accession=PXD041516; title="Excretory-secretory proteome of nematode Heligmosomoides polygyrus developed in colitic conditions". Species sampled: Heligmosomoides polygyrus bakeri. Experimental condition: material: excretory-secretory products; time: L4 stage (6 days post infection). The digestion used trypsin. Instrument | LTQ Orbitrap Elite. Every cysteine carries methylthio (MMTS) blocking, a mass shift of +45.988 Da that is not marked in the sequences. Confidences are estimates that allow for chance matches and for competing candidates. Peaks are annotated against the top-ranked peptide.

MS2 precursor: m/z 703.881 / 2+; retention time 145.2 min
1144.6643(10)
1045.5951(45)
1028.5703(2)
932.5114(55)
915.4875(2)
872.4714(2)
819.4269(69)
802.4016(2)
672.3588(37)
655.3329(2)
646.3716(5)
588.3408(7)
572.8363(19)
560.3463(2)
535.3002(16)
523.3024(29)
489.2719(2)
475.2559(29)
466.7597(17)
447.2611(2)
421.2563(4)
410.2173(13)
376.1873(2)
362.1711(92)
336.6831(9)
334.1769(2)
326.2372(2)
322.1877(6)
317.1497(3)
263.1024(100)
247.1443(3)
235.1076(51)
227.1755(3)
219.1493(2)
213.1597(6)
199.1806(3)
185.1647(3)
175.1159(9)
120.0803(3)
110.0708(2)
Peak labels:
322.19: y2
421.26: y3
535.30: y4
672.36: y5
336.68: y5^2
819.43: y6
410.22: y6^2
932.51: y7
466.76: y7^2
1045.60: y8
523.30: y8^2
1144.66: y9
572.84: y9^2
646.37: y10^2
263.10: b2
362.17: b3
475.26: b4
588.34: b5
872.47: b7
655.33: y5-17
802.40: y6-17
915.49: y7-17
1028.57: y8-17
235.11: a2
334.18: a3
447.26: a4
560.35: a5
185.16: internal-VL-28
199.18: internal-LL-28
213.16: internal-VL
219.15: internal-FV-28
227.18: internal-LL
247.14: internal-FV
110.07: Imm-H
120.08: Imm-F
Shortlist: {"DFVLLFHNVFR": "high"}
Elemental formula: C69H99N17O15; Calculated mass: 1405.7507 Da; Matched intensity: 97%; Bonds covered: 9 of 10; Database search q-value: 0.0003; From protein: Venom allergen/ancylostoma secreted protein-like 3 isoform 1 (G4XWX0); Position in protein: 37-47; Protein's organism: Heligmosomoides polygyrus; Precursor neutral mass: 1405.747 Da; Residues the ladder does not order: F10-R11